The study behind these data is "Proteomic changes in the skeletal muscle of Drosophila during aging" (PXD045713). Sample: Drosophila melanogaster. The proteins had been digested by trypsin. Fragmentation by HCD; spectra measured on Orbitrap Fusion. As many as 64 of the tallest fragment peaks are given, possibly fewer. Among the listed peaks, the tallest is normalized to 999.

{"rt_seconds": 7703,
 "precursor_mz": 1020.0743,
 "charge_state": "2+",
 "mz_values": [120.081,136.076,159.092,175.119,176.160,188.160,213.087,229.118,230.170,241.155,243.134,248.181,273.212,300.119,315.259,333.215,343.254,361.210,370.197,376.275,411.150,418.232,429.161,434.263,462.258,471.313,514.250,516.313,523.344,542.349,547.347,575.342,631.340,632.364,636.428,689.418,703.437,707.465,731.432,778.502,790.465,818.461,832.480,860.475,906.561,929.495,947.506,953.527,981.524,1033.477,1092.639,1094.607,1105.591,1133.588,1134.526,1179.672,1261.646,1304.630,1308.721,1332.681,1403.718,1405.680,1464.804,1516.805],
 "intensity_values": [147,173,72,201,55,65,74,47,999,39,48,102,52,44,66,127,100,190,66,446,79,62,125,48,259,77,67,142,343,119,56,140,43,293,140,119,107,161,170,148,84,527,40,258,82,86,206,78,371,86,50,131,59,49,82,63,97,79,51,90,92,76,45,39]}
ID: [TMT6plex]-MTLGVESWQAAIFK[TMT6plex]
Confidence: confident, 99%
Formula: C89[13C]8H153N19[15N]2O24S
Monoisotopic mass: 2038.1327 Da
Cleavages seen: 13 of 13
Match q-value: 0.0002
Species: Drosophila melanogaster
Stretches of unproven order: none
Annotated peaks: 376.28 = y(1) +K[TMT6plex], 523.34 = y(2) +F, 636.43 = y(3) +I, 707.47 = y(4) +A, 778.50 = y(5) +A, 906.56 = y(6) +Q, 1092.64 = y(7) +W, 1179.67 = y(8) +S, 1308.72 = y(9) +E, 1464.80 = y(11) +GV, 361.21 = b(1) +[TMT6plex]-M, 462.26 = b(2) +T, 575.34 = b(3) +L, 632.36 = b(4) +G, 731.43 = b(5) +V, 860.48 = b(6) +E, 947.51 = b(7) +S, 1133.59 = b(8) +W, 1261.65 = b(9) +Q, 1332.68 = b(10) +A, 1403.72 = b(11) +A, 1516.81 = b(12) +I, 929.50 = b(7)-H2O, 333.22 = a(1), 434.26 = a(2), 547.35 = a(3), 703.44 = a(5), 832.48 = a(6), 1105.59 = a(8), 229.12 = VE internal, 120.08 = F immonium, 159.09 = W immonium, 230.17 = cleaved tag